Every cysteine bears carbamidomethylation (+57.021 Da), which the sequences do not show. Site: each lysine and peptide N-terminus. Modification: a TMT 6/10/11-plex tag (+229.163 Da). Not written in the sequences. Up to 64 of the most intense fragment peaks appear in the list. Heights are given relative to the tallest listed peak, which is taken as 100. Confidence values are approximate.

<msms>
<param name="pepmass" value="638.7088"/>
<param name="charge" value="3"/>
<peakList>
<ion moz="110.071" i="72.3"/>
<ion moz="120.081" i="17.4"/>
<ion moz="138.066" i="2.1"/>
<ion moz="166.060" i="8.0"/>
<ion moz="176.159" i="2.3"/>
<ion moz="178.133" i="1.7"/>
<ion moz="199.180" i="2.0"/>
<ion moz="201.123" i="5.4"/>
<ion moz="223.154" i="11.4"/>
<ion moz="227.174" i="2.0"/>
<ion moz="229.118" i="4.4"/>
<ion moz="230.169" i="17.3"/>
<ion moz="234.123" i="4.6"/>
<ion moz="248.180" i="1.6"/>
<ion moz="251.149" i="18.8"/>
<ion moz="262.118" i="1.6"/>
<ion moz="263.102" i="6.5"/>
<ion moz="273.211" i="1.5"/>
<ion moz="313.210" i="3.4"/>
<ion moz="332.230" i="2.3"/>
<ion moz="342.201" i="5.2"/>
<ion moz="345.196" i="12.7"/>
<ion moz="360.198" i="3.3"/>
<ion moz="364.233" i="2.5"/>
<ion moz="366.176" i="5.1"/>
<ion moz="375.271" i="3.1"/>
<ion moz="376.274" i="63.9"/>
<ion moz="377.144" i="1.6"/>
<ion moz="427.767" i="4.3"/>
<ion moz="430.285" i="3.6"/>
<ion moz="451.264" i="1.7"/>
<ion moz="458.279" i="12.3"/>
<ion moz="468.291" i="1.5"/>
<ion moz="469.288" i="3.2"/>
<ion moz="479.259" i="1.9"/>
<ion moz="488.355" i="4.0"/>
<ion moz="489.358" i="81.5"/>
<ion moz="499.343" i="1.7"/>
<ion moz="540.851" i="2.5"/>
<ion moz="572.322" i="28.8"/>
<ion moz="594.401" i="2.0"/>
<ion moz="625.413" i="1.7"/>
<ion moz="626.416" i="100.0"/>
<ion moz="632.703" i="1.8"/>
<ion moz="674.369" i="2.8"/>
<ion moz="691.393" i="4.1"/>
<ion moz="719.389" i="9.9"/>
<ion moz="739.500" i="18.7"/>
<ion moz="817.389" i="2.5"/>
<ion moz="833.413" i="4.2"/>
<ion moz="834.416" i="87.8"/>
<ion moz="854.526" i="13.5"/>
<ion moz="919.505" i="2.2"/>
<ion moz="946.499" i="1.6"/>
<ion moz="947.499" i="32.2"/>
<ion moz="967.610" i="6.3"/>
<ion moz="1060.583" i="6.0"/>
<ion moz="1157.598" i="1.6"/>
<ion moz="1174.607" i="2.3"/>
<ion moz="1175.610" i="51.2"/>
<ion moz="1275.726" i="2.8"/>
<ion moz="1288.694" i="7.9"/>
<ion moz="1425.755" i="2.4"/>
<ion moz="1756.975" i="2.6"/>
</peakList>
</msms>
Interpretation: DINFDLLDIHLK
Match confidence: 99%
Modifications: only the fixed ones
Monoisotopic mass: 1913.1028 Da
Bonds covered: 11 of 11
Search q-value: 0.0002
Protein: Gelsolin-like domain-containing protein (NEMVEDRAFT_v1g241728, A7RZA8)
Residues: 6-17
Taxon: Nematostella vectensis
Precursor neutral mass: 1913.105 Da
Residues the ladder does not order: none
Peaks accounted for: y1 (376.274); y2 (489.358); y3 (626.416); y4 (739.500); y5 (854.526); y5++ (427.767); y6 (967.610); y7++ (540.851); b1 (345.196); b2 (458.279); b3 (572.322); b4 (719.389); b5 (834.416); b6 (947.499); b7 (1060.583); b8 (1175.610); b9 (1288.694); b10 (1425.755); b5-NH3 (817.389); b8-H2O (1157.598); a2 (430.285); a4 (691.393); a6 (919.505); precursor-H2O+++ (632.703); int. LL-CO (199.180); int. DL-CO (201.123); int. IH-CO (223.154); int. LL (227.174); int. DL (229.118); int. NF-CO (234.123); int. IH (251.149); int. NF (262.118); int. FD (263.102); int. DLL (342.201); int. IHL (364.233); int. DIH (366.176); int. NFD (377.144); int. LDIH (479.259); Imm-H (110.071); Imm-F (120.081); intact tag (230.169)

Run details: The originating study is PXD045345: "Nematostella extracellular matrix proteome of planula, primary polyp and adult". The biological material was derived from Nematostella vectensis. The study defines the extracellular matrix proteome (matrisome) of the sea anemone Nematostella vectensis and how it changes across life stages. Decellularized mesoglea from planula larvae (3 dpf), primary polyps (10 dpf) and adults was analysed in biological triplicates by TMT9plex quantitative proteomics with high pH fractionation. Cleaved with trypsin. Mass spectrometer used: Q Exactive.